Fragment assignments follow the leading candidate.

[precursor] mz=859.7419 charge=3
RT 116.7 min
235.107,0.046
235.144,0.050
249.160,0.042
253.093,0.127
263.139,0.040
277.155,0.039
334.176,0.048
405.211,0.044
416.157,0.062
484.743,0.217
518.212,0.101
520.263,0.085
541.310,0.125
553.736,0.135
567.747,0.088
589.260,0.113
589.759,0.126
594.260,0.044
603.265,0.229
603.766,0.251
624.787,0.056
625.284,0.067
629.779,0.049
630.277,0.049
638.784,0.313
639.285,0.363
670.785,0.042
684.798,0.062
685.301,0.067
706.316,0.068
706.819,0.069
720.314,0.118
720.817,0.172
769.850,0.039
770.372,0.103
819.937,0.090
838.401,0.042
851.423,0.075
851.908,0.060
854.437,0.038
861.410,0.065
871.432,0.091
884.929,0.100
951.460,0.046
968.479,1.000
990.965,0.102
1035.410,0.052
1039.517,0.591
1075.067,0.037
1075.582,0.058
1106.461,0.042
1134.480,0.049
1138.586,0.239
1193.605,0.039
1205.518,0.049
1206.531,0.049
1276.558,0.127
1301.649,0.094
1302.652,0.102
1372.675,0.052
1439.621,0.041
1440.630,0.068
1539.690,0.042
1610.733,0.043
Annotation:
- 541.310: y(5)
- 770.372: y(7)
- 871.432: y(8)
- 968.479: y(9)
- 484.743: y(9)++
- 1039.517: y(10)
- 520.263: y(10)++
- 1138.586: y(11)
- 1301.649: y(12)
- 1372.675: y(13)
- 253.093: b(2)
- 416.157: b(3)
- 1035.410: b(9)
- 518.212: b(9)++
- 1134.480: b(10)
- 567.747: b(10)++
- 1205.518: b(11)
- 603.265: b(11)++
- 1276.558: b(12)
- 638.784: b(12)++
- 1439.621: b(13)
- 720.314: b(13)++
- 769.850: b(14)++
- 951.460: y(9)-NH3
- 594.260: b(11)-H2O++
- 629.779: b(12)-H2O++
- 235.107: internal-AY
- 235.144: internal-YV-CO
- 263.139: internal-YV
- 334.176: internal-AYV
- 405.211: internal-VAAY
- 603.766: b(11)++ iso1
- 630.277: b(12)-H2O++ iso1
- 639.285: b(12)++ iso1
- 720.817: b(13)++ iso1
- 1206.531: b(11) iso1
- 1302.652: y(12) iso1
- 1440.630: b(13) iso1
ID: DHYKDFGGDVAAYVAPTNDLN[-17.0265]GVR [favoured]
Observed mass: 2576.204 Da

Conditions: Species listed for the study: Homo sapiens and Mus musculus. Digestion was done with trypsin. The data come from Q Exactive.